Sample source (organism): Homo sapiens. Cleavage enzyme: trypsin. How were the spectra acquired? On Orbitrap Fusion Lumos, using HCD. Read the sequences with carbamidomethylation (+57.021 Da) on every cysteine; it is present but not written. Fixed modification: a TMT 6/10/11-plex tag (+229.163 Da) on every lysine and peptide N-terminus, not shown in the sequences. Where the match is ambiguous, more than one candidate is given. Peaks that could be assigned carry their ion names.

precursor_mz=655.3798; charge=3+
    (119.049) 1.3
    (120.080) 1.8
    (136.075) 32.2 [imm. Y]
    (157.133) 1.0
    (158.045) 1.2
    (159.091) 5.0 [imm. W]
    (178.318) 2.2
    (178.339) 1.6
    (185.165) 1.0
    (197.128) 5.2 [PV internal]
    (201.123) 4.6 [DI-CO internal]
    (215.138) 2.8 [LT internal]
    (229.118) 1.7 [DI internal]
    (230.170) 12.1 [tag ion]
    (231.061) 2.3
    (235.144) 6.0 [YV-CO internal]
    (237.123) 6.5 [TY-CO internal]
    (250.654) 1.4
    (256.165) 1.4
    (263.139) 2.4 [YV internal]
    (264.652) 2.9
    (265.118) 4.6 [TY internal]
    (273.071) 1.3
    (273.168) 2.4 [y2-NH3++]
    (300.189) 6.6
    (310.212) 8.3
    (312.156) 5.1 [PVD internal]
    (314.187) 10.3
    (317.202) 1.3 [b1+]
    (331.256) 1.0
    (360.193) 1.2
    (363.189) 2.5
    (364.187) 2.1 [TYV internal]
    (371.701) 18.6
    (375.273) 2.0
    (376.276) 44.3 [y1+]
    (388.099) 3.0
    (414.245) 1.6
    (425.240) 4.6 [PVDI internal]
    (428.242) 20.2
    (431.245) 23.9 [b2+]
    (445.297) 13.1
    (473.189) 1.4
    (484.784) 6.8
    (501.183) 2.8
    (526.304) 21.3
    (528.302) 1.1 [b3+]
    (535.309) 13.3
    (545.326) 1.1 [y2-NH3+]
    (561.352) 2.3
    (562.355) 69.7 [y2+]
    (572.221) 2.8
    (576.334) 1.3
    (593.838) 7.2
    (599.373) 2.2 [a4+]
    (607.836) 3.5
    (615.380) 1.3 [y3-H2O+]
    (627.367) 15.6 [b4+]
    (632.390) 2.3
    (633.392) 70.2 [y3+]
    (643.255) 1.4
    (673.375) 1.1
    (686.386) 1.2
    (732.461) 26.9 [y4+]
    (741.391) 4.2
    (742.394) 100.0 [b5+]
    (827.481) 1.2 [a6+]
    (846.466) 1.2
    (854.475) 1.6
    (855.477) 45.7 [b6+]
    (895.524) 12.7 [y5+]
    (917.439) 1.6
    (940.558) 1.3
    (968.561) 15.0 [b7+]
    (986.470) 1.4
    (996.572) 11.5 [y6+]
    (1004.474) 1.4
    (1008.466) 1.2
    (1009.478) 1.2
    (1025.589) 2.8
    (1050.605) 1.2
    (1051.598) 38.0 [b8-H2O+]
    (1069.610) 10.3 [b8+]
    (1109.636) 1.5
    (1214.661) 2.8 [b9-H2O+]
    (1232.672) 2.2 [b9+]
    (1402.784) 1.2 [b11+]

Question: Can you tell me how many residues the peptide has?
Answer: 13 residues.

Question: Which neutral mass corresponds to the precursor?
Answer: By the relation M = (m/z − 1.00728) × 3, M is 1963.118 Da.

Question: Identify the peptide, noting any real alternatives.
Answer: SNPVDILTYVAWK (0.99)

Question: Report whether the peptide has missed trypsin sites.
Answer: Zero missed sites.

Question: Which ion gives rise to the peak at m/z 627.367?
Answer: m/z 627.367 represents b4+, namely the first 4 residues (SNPV), charge 1+.